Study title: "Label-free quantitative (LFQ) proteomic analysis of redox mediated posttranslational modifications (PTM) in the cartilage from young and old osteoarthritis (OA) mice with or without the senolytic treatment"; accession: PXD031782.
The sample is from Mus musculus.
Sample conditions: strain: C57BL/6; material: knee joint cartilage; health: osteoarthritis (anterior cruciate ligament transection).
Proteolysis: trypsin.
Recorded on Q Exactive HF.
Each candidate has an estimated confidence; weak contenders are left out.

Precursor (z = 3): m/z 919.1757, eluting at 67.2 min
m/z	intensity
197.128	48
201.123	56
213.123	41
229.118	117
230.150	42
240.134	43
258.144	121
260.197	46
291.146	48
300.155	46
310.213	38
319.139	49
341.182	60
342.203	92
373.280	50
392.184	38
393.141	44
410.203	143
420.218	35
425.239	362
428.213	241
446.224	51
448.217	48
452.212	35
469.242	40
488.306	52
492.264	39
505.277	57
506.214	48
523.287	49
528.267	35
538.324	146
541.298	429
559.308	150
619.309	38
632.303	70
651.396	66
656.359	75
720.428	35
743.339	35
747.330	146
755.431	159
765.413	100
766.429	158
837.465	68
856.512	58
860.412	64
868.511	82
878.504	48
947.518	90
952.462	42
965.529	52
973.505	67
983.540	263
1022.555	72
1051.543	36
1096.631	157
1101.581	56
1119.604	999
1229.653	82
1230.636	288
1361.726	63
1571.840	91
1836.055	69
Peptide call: (+57.02)-ISTSLPVLDLIDAIQPGSINYDLLK
Conf.: 0.75
Other candidates: none
Measured neutral mass: 2754.505 Da
Ion assignments: 1119.604: y10, 541.298: b5-H2O, 425.239: internal PVLD, 1230.636: y11-NH3, 983.540: b9, 428.213: b4-H2O, 755.431: b7, 1096.631: b10, 559.308: b5, 538.324: internal PVLDL, 258.144: b2, 229.118: internal LD, 765.413: y6, 342.203: internal LDL, 947.518: y8-H2O, 868.511: b8, 1229.653: y11-H2O, 656.359: b6, 1022.555: y9, 632.303: internal PGSINY, 341.182: b3-H2O, 201.123: internal SL, 488.306: y4, 965.529: y8, 446.224: b4, 373.280: y3, 878.504: y7, 197.128: internal PV, 260.197: y2, 300.155: internal IDA, 393.141: internal NYD, 240.134: b2-H2O, 230.150: a2, 469.242: internal PGSIN, 392.184: internal YDL, 310.213: internal LPV